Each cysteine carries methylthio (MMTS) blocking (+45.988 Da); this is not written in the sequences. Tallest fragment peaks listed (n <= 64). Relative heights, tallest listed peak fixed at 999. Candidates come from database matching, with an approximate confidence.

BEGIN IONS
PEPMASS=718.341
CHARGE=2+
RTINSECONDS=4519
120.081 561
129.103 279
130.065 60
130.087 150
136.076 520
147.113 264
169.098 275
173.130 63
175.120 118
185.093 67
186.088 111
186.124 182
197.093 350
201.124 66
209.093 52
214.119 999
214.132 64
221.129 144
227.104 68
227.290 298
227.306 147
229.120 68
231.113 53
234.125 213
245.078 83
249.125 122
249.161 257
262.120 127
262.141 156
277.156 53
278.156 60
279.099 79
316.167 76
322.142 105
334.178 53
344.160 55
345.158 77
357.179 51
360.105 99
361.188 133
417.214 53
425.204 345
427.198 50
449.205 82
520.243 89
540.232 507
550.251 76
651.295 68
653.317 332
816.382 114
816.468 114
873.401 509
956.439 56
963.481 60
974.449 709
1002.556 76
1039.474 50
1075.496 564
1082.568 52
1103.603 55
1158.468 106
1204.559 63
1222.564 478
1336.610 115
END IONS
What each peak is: [(147.113, "y1 +K"), (262.141, "y2 +D"), (425.204, "y3 +Y"), (540.232, "y4 +D"), (653.317, "y5 +I"), (816.382, "y6 +Y"), (873.401, "y7 +G"), (974.449, "y8 +T"), (1075.496, "y9 +T"), (1222.564, "y10 +F"), (1336.610, "y11 +N"), (214.119, "b2 +VN"), (361.188, "b3 +F"), (129.103, "y1-H2O"), (130.087, "y1-NH3"), (956.439, "y8-H2O"), (1204.559, "y10-H2O"), (197.093, "b2-NH3"), (344.160, "b3-NH3"), (186.124, "a2"), (201.124, "internal-ID-CO"), (221.129, "internal-FT-CO"), (229.120, "internal-ID"), (231.113, "internal-FT-H2O"), (234.125, "internal-NF-CO"), (249.125, "internal-FT"), (249.161, "internal-YI-CO"), (262.120, "internal-NF"), (277.156, "internal-YI"), (279.099, "internal-DY"), (322.142, "internal-TGY"), (334.178, "internal-GYI"), (449.205, "internal-GYID"), (120.081, "F immonium"), (136.076, "Y immonium")]
Assignment: VNFTTGYIDYDK
Certainty: very strong
Modified residues: none
Chemical formula: C66H94N14O22
Calculated monoisotopic mass: 1434.6667 Da
Share of listed intensity explained: 77%
Bond coverage: 11 of 11
Measured neutral mass: 1434.667 Da
Stretches of unproven order: none

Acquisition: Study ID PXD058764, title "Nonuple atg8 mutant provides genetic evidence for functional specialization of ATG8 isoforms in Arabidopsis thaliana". The analysed material came from Arabidopsis thaliana. Conditions of this sample: strain: Col-0; material: seedlings, 7-day-old; extract: streptavidin pull-down of biotinylated proteins, on-bead trypsin digest. The digestion used trypsin. Fragmentation: HCD; instrument: Orbitrap Exploris 480.